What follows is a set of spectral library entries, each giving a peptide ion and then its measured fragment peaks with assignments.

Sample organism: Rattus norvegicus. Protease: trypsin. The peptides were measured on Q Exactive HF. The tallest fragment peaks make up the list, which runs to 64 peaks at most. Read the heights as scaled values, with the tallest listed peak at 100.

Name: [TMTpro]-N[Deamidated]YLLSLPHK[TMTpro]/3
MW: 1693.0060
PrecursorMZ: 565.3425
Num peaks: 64
110.071 16 immonium H
116.016 3
120.081 25
136.076 5 immonium Y
159.092 10
166.061 4
169.134 8
197.128 4
207.124 3
230.170 19
232.177 4
233.180 7
235.119 9
294.693 22 y2^2
295.175 7
305.215 20 intact tag
323.225 4
388.288 14
416.238 5
418.299 4
420.241 19 b1
451.320 69 y1
452.283 5
461.304 3
548.336 26
548.373 46
583.305 26 b2
588.379 18 y2
598.363 5
674.431 5
685.432 50 y3
696.389 35 b3
702.426 8
744.491 4
772.486 13
809.473 14 b4
831.469 4
868.510 4 a5
878.494 19 b5-H2O
881.549 9
883.539 12
896.505 19 b5
909.544 43
923.578 4
991.576 4 b6-H2O
992.561 4 b6-NH3
994.633 4
1009.589 5 b6
1022.628 12
1079.650 56
1093.690 16
1122.692 29
1150.687 100
1164.760 4
1177.678 12
1192.755 12
1247.739 5
1263.792 18
1318.815 14
1346.807 12
1417.847 4
1451.854 9
1474.868 4
1533.883 4
Estimated probability: 99%

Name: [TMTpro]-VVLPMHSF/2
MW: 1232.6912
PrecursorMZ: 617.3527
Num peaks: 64
110.071 100 immonium H
120.081 11 immonium F
136.076 4
156.077 1
159.092 5
166.086 2 y1
169.133 1
175.119 3
179.093 1
197.103 1 HS-CO internal
201.123 1
225.098 9 HS internal
230.170 4
233.180 2
243.109 1
253.118 2 y2
305.214 7 intact tag
308.721 1
323.225 3
338.164 2
348.256 1
366.159 3 PMH internal
372.167 9 y3-H2O
376.288 6 a1
384.134 1
388.288 2
390.177 10 y3
390.304 1
404.283 20 b1
418.298 5
440.283 2
451.320 10
453.191 2 PMHS internal
475.356 2 a2
489.334 1
503.351 32 b2
537.205 2
546.357 3
548.336 1
580.362 2
588.440 3 a3
598.389 2
600.260 4 y5-H2O
615.433 1
710.405 1
713.488 10 b4
727.306 2
731.354 2 y6
737.394 2
768.530 1
776.485 1
816.534 10 a5
826.375 2
844.528 42 b5
953.593 3 a6
981.587 2 b6
1040.623 1 a7
1050.608 1 b7-H2O
1068.620 3 b7
1073.554 2
1078.579 1
1215.687 4
1233.694 4 precursor
1285.774 1
Estimated probability: 98%

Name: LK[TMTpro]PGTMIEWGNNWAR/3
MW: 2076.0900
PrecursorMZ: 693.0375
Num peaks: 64
110.071 23
155.081 20 PG internal
159.092 10 immonium W
175.119 13 y1
230.170 8
238.119 18 PGT-H2O internal
246.156 6 y2
256.129 39 PGT internal
267.109 5
293.161 6
305.214 26 intact tag
311.171 7
353.218 8
359.175 8 y6^2
369.159 10
381.214 6
387.170 19 PGTM internal
388.288 32
451.320 8
460.301 6
461.304 96
472.259 7
500.254 6 PGTMI internal
529.366 13 b2-NH3
546.394 63 b2
565.363 9
574.388 6
584.409 7
619.320 16
629.299 6 PGTMIE internal
647.315 39
660.321 8 y5
664.431 6
717.343 56 y6
719.392 6
746.383 18
765.483 5
845.450 6
846.454 9
886.395 7 y7-NH3
903.422 88 y7
932.556 7 b6
976.583 8
1014.455 9 y8-H2O
1015.443 7 y8-NH3
1032.465 100 y8
1074.649 11
1131.702 21
1145.549 52 y9
1169.703 7
1174.720 18
1230.771 19
1273.789 9
1276.590 24 y10
1329.839 37
1377.637 9 y11
1412.790 5
1428.907 16
1434.659 18 y12
1531.711 10 y13
1566.967 7
1915.080 8
1920.096 18
2076.216 11
Estimated probability: 99%

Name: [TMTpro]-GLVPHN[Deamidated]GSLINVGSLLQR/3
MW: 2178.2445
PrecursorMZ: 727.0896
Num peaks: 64
110.071 18 immonium H
120.081 11
136.076 8
166.061 5
169.097 5
175.119 10 y1
207.124 9 PH-CO internal
227.103 5
235.119 17 PH internal
305.215 4 intact tag
350.146 7 PHN[Deamidated] internal
362.236 6 b1
418.298 5
447.325 5 a2
451.320 18
475.320 42 b2
546.394 10 a3
574.389 100 b3
622.385 5
661.457 5
673.400 21 y6
732.495 5
741.420 8
772.468 12 y7
780.506 6 a5
808.500 13 b5
826.511 6
854.507 6
886.511 39 y8
923.528 6 b6
925.542 7
980.549 5 b7
982.565 9 y9-NH3
999.596 26 y9
1031.558 10
1039.585 5 a8
1049.572 17 b8-H2O
1067.583 13 b8
1096.608 28
1112.679 10 y10
1146.584 5
1152.669 9 a9
1162.654 10 b9-H2O
1180.665 6 b9
1199.712 9 y11
1256.734 40 y12
1259.669 6
1293.752 5 b10
1305.674 5
1311.693 4
1322.703 12
1325.754 8
1354.741 9 y13-NH3
1371.761 55 y13
1407.792 8 b11
1412.805 9
1490.803 6 y14-H2O
1508.819 21 y14
1587.858 7 y15-H2O
1605.872 25 y15
1787.935 7
2019.115 5
2023.128 5
2179.266 19 precursor
Estimated probability: 99%